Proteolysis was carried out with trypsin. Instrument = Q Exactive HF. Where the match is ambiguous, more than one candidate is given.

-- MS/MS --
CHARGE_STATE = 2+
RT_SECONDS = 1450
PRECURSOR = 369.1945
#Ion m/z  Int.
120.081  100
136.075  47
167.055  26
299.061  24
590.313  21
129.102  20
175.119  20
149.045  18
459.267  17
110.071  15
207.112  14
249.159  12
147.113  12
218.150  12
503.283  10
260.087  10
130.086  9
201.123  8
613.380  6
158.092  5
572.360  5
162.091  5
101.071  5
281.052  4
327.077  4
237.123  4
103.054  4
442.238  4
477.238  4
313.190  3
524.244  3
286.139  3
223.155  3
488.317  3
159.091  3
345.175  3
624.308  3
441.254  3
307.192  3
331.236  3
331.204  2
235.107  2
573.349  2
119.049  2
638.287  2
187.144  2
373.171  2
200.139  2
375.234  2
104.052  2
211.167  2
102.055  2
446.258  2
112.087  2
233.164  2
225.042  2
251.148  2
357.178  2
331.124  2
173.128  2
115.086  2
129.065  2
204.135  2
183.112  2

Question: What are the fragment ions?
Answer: 147.113 (y1 +K); 218.150 (y2 +A); 331.236 (y3 +I); 446.258 (y4 +D); 503.283 (y5 +G); 590.313 (y6 +S); 235.107 (b2 +FS); 129.102 (y1-H2O); 130.086 (y1-NH3); 200.139 (y2-H2O); 201.123 (y2-NH3); 207.112 (a2); 260.087 (SGD internal); 286.139 (GDI internal); 357.178 (GDIA internal); 373.171 (SGDI internal); 120.081 (Imm-F)

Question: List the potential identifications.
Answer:
#1 FSGDIAK	high

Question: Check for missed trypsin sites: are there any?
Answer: None.

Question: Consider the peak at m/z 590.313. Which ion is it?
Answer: That's y6 at m/z 590.313, in other words the last 6 residues (SGDIAK), charge 1+.